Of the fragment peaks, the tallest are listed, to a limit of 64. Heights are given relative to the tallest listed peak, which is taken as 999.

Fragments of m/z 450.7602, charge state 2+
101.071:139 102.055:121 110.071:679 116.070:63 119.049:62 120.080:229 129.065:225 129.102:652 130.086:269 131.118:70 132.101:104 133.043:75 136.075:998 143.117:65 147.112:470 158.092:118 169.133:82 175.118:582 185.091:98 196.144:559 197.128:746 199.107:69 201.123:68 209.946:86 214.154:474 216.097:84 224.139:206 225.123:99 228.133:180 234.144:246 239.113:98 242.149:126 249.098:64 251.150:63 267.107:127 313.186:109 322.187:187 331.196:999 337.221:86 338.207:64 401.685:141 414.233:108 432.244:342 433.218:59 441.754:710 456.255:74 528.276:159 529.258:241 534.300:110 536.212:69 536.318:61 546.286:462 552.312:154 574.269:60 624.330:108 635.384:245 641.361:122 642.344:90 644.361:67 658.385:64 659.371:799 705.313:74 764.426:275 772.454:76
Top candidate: QILNTPSK
How sure: very high, 99%
PTMs: none | Elemental formula: C39H69N11O13 | Intensity explained: 53% | From protein: Uncharacterized protein LOC116294163 (LOC116294163, A0A6P8HR47) | Location: 104-111
Peak annotations:
101.071 139 a1
102.055 121 ?
110.071 679 ?
116.070 63 ?
119.049 62 ?
120.080 229 ?
129.065 225 ?
129.102 652 y1-H2O
130.086 269 y1-NH3
131.118 70 ?
132.101 104 ?
133.043 75 ?
136.075 998 ?
143.117 65 ?
147.112 470 y1
158.092 118 ?
169.133 82 ?
175.118 582 ?
185.091 98 int. PS
196.144 559 ?
197.128 746 ?
199.107 69 int. TP
201.123 68 ?
209.946 86 ?
214.154 474 a2
216.097 84 int. NT
224.139 206 b2-H2O
225.123 99 b2-NH3
228.133 180 int. LN
234.144 246 y2
239.113 98 ?
242.149 126 b2
249.098 64 ?
251.150 63 ?
267.107 127 ?
313.186 109 y3-H2O
322.187 187 ?
331.196 999 y3
337.221 86 b3-H2O
338.207 64 b3-NH3
401.685 141 ?
414.233 108 y4-H2O
432.244 342 y4
433.218 59 ?
441.754 710 parent-H2O 2+
456.255 74 ?
528.276 159 y5-H2O
529.258 241 y5-NH3
534.300 110 ?
536.212 69 ?
536.318 61 ?
546.286 462 y5
552.312 154 b5-H2O
574.269 60 ?
624.330 108 ?
635.384 245 ?
641.361 122 y6-H2O
642.344 90 y6-NH3
644.361 67 ?
658.385 64 ?
659.371 799 y6
705.313 74 ?
764.426 275 ?
772.454 76 y7

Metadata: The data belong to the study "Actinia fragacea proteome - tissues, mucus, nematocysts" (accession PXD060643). The analysed material came from Actinia fragacea. Proteins were cut into peptides with trypsin. MS instrument: Q Exactive HF | fragmentation: HCD.